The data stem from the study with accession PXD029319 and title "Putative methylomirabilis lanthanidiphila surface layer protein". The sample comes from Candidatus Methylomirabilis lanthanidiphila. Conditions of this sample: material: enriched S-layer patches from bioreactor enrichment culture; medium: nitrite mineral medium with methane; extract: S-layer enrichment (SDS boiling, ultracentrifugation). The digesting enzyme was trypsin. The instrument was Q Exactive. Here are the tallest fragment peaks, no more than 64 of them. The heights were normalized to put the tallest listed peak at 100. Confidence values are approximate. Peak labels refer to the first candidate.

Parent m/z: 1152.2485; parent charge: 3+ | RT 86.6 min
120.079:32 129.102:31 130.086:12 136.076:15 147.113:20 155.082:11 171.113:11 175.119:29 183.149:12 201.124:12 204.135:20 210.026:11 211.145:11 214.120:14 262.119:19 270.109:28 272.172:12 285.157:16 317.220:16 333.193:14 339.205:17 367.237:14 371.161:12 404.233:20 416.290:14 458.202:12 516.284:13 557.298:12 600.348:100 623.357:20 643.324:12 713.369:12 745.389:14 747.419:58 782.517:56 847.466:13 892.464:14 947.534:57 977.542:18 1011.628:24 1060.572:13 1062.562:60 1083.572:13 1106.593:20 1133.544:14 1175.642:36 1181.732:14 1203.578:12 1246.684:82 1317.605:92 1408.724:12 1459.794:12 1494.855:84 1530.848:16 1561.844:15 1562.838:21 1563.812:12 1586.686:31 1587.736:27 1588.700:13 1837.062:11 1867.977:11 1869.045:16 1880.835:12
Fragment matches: y1 +R (175.119) | y6 (600.348) | y7 +F (747.419) | y9 +SL (947.534) | y10 +D (1062.562) | y11 +I (1175.642) | y12 +A (1246.684) | y14 +NV (1459.794) | y15 +A (1530.848) | y18 +PLQ (1869.045) | b4 (458.202) | b13 (1203.578) | b14 +N (1317.605) | y21-H2O²⁺ (1060.572) | b8-NH3²⁺ (371.161) | internal PG (155.082) | internal VA (171.113) | internal PL-CO (183.149) | internal SL (201.124) | internal PL (211.145) | internal NV (214.120) | internal PGD (270.109) | internal ANV (285.157) | internal PLQ (339.205) | internal PLQANV (623.357) | Imm-F (120.079)
Peptide: RS[Formyl]ADGGVSATTTANPGDPLQANVAIDSLFPAASVR
Conf.: less likely
Runners-up: RSADGGVS[Formyl]ATTTANPGDPLQANVAIDSLFPAASVR - less likely; RSADGGVSAT[Formyl]TTANPGDPLQANVAIDSLFPAASVR - less likely; RSADGGVSATT[Formyl]TANPGDPLQANVAIDSLFPAASVR - less likely
The site of the modification is ambiguous.
Neutral mass: 3453.724 Da